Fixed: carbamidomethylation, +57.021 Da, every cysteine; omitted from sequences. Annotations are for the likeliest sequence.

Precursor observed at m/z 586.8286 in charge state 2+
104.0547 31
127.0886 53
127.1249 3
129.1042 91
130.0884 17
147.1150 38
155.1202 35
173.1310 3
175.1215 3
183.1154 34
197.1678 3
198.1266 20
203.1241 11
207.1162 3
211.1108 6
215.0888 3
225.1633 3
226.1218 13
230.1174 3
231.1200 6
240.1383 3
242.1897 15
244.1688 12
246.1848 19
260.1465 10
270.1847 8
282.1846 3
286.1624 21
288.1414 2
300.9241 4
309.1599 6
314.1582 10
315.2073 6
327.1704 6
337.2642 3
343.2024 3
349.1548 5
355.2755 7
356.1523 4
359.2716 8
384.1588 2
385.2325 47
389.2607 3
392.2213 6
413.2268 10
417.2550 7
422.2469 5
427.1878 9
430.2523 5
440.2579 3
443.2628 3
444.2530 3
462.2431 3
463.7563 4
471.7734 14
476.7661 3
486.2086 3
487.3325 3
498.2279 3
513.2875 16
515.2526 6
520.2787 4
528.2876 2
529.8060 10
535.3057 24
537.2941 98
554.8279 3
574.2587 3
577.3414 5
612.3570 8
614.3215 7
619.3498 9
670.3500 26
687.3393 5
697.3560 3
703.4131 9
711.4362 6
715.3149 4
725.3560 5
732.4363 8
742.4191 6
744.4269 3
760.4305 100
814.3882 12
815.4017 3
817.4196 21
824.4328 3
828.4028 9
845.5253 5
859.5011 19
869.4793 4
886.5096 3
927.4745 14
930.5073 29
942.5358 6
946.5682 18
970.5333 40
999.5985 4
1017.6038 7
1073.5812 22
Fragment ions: 147.1150 = y1 +K, 246.1848 = y2 +V, 359.2716 = y3 +L, 487.3325 = y4 +Q, 703.4131 = y6 +DT, 760.4305 = y7 +G, 859.5011 = y8 +V, 430.2523 = y8(2+), 942.5358 = y9 +T(-h2o), 471.7734 = y9(2+), 1073.5812 = y10 +M, 537.2941 = y10(2+), 231.1200 = b2 +VM, 314.1582 = b3 +T(-h2o), 413.2268 = b4 +V, 814.3882 = b8, 927.4745 = b9 +L, 129.1042 = y1-H2O, 130.0884 = y1-NH3, 343.2024 = y6-H2O(2+), 742.4191 = y7-H2O, 528.2876 = y10-H2O(2+), 203.1241 = a2, 286.1624 = a3, 385.2325 = a4, 240.1383 = int T(-h2o)VG, 104.0547 = immonium M
Putative peptide: VMT(-h2o)VGDTQLVK
Confidence: 90%
Mods: dehydration on T3 | Monoisotopic mass: 1171.6271 Da | Intensity explained: 50% | Neutral mass: 1171.643 Da

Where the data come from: Recorded for this sample: material: bacterial cells; medium: meat simulation medium; time: exponential growth phase. Digested with trypsin. How were the spectra acquired? On Q Exactive HF-X, using HCD.